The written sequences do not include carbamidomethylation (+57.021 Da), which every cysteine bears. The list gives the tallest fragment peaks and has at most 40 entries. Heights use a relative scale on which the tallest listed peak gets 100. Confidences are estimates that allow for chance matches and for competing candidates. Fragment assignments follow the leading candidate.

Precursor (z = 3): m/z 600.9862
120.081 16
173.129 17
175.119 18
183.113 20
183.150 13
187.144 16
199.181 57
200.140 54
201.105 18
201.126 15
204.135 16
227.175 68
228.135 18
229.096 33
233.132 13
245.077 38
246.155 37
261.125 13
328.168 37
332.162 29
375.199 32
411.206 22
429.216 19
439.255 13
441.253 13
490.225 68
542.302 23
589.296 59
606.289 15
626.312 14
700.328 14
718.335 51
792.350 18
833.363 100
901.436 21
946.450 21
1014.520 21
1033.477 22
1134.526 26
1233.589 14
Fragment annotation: [(175.12, "y1"), (246.16, "y2"), (375.20, "y3"), (490.23, "y4"), (589.30, "y5"), (718.34, "y6"), (833.36, "y7"), (946.45, "y8"), (1033.48, "y9"), (1134.53, "y10"), (1233.59, "y11"), (227.18, "b2"), (700.33, "y6-H2O"), (199.18, "a2"), (245.08, "internal DE"), (328.17, "internal PMV"), (332.16, "internal MVT"), (429.22, "internal PMVT"), (441.25, "internal LPMV")]
Sequences that fit:
  ILLPMVTSLDEVDEAR (confidence 99%)
Modified residues: none | Formula: C78H133N19O27S | Monoisotopic mass: 1799.9339 Da | Intensity explained: 64% | Cleavages seen: 12 of 15 | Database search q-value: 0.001 | Protein match: Phosphoenolpyruvate-dependent phosphotransferase system (ptsP, P37177) | Position in protein: 554-569 | Species: Escherichia coli | Neutral mass: 1799.937 Da | Cleavage: one end was not made by the enzyme | Stretches of unproven order: L3-M5

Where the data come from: Species in the dataset: Escherichia coli and Saccharomyces cerevisiae. Recorded for this sample: material: recombinant Trx-Pol32 RBM (aa 248-264) fusion protein expressed in E. coli; treatment: in vitro kinase reaction with TAP-tagged Cdc5. The digest was prepared with trypsin. Instrument: Orbitrap Exploris 480 (fragmentation by HCD).